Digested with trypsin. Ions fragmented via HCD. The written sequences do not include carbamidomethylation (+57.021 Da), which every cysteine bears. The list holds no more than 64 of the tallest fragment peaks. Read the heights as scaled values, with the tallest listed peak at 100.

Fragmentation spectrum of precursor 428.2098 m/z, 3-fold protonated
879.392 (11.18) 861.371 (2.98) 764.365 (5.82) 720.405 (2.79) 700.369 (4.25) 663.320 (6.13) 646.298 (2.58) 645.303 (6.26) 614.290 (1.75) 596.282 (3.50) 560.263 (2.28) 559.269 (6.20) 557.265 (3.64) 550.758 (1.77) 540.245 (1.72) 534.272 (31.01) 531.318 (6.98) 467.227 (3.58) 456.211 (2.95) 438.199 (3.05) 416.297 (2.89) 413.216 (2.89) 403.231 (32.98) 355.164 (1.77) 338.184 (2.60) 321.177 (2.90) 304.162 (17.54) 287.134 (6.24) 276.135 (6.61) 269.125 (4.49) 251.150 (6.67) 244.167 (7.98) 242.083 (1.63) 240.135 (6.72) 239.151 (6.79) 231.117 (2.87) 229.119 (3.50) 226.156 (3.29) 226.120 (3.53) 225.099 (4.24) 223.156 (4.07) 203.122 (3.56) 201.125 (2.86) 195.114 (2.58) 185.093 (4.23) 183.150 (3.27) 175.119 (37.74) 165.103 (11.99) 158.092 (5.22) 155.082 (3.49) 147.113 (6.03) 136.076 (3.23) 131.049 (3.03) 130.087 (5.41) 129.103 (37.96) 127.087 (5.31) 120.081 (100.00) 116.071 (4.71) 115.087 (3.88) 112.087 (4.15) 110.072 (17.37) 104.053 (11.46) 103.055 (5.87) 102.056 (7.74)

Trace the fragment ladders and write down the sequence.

A precursor at m/z 428.2098 with charge 3+ means a neutral mass of 1281.608 Da.

Series: y; read from: C-terminus; start: water plus a proton (19.018):
y1 175.119: +156.101 = R
y2 304.162: +129.043 = E
y3 403.231: +99.069 = V
y4 534.272: +131.041 = M
y5 663.320: +129.048 = E
y6 764.365: +101.045 = T
y7 879.392: +115.027 = D
The last y ion falls 403.22 short of MH+, which corresponds to a gap of unknown composition

That gives <gap 403.22>DTEMVER; these steps do not settle the rest.

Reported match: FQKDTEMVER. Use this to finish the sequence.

FQK accounts for the 403.22 gap (calc. 403.222).
The whole peptide comes to 1281.602 Da, against 1281.608 measured.

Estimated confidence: 0.99
Marked peaks: 120.081 = imm F; 175.119 = y1; 403.231 = y3; 534.272 = y4; 304.162 = y2; 104.053 = imm M; 879.392 = y7; 102.056 = imm E; 276.135 = b2; 645.303 = y5-18; 287.134 = y2-17; 559.269 = y9-18^2+; 663.320 = y5; 764.365 = y6; 158.092 = y1-17; 112.087 = imm R-17; 203.122 = int MV-28; 229.119 = int VE; 861.371 = y7-18; 231.117 = int MV; 201.125 = int VE-28